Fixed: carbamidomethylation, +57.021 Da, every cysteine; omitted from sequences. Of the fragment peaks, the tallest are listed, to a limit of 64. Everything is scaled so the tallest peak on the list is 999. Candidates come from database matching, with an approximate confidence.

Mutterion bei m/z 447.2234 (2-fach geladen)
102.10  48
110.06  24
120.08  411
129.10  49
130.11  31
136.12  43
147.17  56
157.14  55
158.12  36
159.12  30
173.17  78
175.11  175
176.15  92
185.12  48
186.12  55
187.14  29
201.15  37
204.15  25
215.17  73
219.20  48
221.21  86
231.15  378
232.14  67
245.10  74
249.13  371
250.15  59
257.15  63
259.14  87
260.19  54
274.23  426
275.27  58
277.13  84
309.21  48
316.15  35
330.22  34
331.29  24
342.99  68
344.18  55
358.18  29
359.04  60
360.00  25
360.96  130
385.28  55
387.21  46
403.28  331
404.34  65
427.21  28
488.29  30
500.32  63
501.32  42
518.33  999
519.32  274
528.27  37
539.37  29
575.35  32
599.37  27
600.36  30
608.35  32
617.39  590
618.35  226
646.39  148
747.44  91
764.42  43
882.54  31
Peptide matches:
- EFVDEVR | firm, 99%
Theoretical neutral mass: 892.4290 Da | Precursor mass error: +3.6 ppm | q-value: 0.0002 | Protein: Aspartate/glutamate/uridylate kinase (Nmar_0193, A9A1W8) | Residues: 119-125 | Protein's organism: Nitrosopumilus maritimus | Measured neutral mass: 892.432 Da | Order taken from the database: none
Marked peaks: 102.10 a(1); 120.08 immonium F; 157.14 y(1)-H2O; 175.11 y(1); 249.13 a(2); 257.15 y(2)-NH3; 259.14 b(2)-H2O; 274.23 y(2); 277.13 b(2); 309.21 y(5)²⁺; 358.18 b(3)-H2O; 385.28 y(3)-H2O; 403.28 y(3); 404.34 y(3) M+1; 500.32 y(4)-H2O; 518.33 y(4); 519.32 y(4) M+1; 599.37 y(5)-H2O; 600.36 y(5)-NH3; 617.39 y(5); 618.35 y(5) M+1; 747.44 y(6)-NH3; 764.42 y(6)

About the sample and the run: The biological material was derived from Nitrosopumilus maritimus SCM1. Conditions of this sample: strain: SCM1; material: whole cells; medium: trace metal clean medium with 1 mM ammonia. The proteins had been digested by trypsin. Spectra were acquired on Orbitrap Fusion. MS2 resolution: low (0.5 m/z tolerance).